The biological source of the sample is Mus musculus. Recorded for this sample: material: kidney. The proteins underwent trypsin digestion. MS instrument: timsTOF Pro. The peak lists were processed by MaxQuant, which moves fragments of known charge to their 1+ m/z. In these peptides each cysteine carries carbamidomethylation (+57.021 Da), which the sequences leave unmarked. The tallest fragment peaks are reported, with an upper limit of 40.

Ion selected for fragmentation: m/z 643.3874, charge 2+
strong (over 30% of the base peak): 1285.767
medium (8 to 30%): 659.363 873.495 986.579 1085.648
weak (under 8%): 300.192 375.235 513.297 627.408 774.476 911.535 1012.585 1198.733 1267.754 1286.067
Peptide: SLVLK(hib)FHTVR
Probability correct: 0.90
PTMs: hydroxyisobutyrylation on K5
Molecular formula: C60H100N16O15
Monoisotopic mass: 1284.7554 Da
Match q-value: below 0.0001
Stretches of unproven order: V9-R10
Matched peaks: {"300.192": "b3", "375.235": "y3", "627.408": "b5", "659.363": "y5", "774.476": "b6", "873.495": "y6", "911.535": "b7", "986.579": "y7", "1012.585": "b8", "1085.648": "y8", "1198.733": "y9", "1285.767": "precursor"}